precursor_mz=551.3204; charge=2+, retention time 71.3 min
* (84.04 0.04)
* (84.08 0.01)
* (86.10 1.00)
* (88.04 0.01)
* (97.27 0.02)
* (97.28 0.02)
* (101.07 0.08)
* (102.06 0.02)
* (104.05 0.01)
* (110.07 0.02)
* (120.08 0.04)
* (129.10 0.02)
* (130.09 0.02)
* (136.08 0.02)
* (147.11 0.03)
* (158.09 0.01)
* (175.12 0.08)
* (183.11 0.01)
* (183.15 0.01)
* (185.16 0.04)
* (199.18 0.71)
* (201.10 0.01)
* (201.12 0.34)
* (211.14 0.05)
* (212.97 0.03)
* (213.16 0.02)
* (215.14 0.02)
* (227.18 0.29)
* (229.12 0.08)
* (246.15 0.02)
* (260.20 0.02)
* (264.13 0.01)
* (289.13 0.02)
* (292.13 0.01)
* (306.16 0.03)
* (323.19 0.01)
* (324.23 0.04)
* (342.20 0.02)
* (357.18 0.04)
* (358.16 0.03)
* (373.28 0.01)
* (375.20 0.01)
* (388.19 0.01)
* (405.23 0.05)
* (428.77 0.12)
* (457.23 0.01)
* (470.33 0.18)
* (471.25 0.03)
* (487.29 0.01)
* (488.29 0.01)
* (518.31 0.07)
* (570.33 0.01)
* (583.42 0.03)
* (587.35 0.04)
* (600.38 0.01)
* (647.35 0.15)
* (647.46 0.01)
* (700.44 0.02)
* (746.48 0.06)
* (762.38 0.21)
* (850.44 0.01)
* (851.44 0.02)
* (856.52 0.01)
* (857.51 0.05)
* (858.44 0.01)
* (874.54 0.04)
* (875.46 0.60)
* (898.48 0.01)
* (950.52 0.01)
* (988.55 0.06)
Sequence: IILDELVMR [very high, 99%]
Mods: none
Formula: C49H88N12O14S
From protein: UDP-glucuronosyltransferase (LOC100138004, E1BBB3)
Position in protein: 44-52
Protein's organism: Bos taurus
Neutral mass: 1100.626 Da
Order not fixed by the main ion series: none
Peak assignments: 84.04 (immonium E-18), 86.10 (immonium L/I), 88.04 (immonium D), 102.06 (immonium E), 104.05 (immonium M), 158.09 (y1-17), 175.12 (y1), 185.16 (LV-28 internal), 199.18 (a2), 213.16 (LV internal), 227.18 (b2), 289.13 (y2-17), 306.16 (y2), 342.20 (ILD internal), 358.16 (LDE internal), 405.23 (y3), 457.23 (DELV internal), 471.25 (ILDE internal), 518.31 (y4), 647.35 (y5), 762.38 (y6), 858.44 (y7-17), 875.46 (y7), 988.55 (y8)
Likely also present: DIQYLPLIK (2+, m/z 551.83): 147.11 (y1), 229.12 (b2), 260.20 (y2), 357.18 (b3), 373.28 (y3), 470.33 (y4), 583.42 (y5), 746.48 (y6), 874.54 (y7)

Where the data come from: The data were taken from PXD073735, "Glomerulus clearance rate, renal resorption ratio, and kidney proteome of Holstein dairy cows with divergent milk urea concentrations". In terms of species, the sample is from Bos taurus. Sample details: strain: German Holstein; material: kidney cortex and medulla; medium: total mixed ration, 15% crude protein. Digested with trypsin. Data were collected on Q Exactive HF.